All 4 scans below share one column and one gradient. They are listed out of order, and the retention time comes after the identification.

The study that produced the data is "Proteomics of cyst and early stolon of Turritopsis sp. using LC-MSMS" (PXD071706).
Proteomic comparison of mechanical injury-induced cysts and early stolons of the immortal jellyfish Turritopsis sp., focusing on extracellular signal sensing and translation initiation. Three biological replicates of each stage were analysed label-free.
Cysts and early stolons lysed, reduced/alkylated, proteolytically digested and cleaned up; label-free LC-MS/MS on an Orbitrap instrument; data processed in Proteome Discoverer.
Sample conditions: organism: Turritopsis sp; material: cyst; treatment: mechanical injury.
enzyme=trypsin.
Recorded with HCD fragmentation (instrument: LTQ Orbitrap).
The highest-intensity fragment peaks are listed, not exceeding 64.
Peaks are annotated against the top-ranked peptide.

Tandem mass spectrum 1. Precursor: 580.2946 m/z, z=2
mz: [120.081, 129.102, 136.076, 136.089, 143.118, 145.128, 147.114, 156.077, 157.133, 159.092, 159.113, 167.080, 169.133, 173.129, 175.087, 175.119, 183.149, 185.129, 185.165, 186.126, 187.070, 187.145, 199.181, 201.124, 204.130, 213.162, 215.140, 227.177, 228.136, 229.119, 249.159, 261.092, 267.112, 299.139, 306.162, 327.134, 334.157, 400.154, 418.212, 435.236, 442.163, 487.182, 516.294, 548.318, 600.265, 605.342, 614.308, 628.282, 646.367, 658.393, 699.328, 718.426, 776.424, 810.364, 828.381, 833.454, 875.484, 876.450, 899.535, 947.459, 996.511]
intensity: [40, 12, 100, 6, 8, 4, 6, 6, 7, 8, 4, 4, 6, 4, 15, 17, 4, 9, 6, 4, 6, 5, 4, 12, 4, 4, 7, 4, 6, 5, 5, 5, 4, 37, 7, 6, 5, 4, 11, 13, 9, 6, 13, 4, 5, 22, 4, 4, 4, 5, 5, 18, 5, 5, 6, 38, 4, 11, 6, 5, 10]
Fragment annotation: 175.119: y1; 435.236: y3; 548.318: y4; 605.342: y5; 718.426: y6; 833.454: y7; 996.511: y8; 327.134: b2; 442.163: b3; 418.212: y3-NH3; 299.139: a2; 201.124: internal-DL-CO; 229.119: internal-DL; 136.076: imm. Y
Top candidate: YYDLGLPYR
Probability: 99%
Recorded at 45.4 min

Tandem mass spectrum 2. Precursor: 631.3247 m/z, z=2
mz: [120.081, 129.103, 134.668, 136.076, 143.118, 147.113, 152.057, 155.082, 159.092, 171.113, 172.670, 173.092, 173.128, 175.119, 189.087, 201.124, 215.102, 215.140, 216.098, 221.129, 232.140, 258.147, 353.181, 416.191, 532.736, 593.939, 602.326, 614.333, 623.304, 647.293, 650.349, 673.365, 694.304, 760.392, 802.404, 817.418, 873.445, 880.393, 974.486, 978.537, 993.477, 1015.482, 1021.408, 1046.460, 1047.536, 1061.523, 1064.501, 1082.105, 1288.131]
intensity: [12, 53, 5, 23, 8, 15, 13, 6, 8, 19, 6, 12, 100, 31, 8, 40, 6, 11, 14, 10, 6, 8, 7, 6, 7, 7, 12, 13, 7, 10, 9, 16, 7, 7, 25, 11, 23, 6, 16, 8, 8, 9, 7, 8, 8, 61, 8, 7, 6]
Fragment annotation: 175.119: y1; 232.140: y2; 602.326: y5; 673.365: y6; 802.404: y7; 873.445: y8; 974.486: y9; 1061.523: y10; 201.124: b2; 173.128: a2; 143.118: internal-LG-CO; 155.082: internal-TA-H2O; 171.113: internal-LG; 173.092: internal-TA; 189.087: internal-ST
Top candidate: TVSTAEAQELGR
Probability: 99%
Recorded at 26.7 min

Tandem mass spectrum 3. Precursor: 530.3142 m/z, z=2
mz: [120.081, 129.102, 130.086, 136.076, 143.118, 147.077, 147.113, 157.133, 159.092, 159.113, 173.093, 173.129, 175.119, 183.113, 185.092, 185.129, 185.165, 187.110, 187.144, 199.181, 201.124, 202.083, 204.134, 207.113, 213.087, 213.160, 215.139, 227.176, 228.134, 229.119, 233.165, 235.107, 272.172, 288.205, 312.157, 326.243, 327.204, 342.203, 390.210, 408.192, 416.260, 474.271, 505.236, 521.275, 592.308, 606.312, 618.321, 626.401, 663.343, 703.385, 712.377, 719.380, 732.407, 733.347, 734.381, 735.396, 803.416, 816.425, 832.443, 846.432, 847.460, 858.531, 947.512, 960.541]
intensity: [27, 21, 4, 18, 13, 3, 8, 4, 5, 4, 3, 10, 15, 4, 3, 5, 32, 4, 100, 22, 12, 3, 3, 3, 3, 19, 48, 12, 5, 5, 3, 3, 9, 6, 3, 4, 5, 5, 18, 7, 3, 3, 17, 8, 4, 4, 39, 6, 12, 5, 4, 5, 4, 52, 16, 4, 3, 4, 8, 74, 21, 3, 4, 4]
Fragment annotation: 147.113: y1; 408.192: y3; 521.275: y4; 592.308: y5; 663.343: y6; 734.381: y7; 847.460: y8; 960.541: y9; 213.160: b2; 326.243: b3; 129.102: y1-H2O; 130.086: y1-NH3; 185.165: a2
Top candidate: VLLAAAIC[Carbamidomethyl]TK
Probability: 99%
Recorded at 37.4 min

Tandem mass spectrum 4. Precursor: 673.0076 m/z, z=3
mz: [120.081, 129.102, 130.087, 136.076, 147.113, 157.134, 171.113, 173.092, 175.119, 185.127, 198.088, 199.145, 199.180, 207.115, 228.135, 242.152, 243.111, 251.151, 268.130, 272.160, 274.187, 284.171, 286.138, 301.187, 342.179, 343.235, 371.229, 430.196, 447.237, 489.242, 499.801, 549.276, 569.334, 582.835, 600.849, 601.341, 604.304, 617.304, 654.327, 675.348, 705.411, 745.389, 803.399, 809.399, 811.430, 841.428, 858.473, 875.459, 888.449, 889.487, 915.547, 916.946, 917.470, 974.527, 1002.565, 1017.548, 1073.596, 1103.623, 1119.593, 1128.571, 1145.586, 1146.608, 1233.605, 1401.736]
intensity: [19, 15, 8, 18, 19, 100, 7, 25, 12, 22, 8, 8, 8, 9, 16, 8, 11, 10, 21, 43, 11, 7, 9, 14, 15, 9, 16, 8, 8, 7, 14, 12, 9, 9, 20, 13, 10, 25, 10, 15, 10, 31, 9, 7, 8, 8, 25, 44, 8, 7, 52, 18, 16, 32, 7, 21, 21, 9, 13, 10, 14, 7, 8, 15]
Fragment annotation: 147.113: y1; 284.171: y2; 447.237: y3; 675.348: y5; 803.399: y6; 1017.548: y8; 1145.586: y9; 1401.736: y12; 809.399: y14(2+); 888.449: y16(2+); 916.946: y17(2+); 185.127: b2; 242.152: b3; 129.102: y1-H2O; 130.087: y1-NH3; 1128.571: y9-NH3; 157.134: a2; 136.076: imm. Y
Top candidate: AIGSASEGAQQTLQEVYHK
Probability: 99%
Recorded at 37.0 min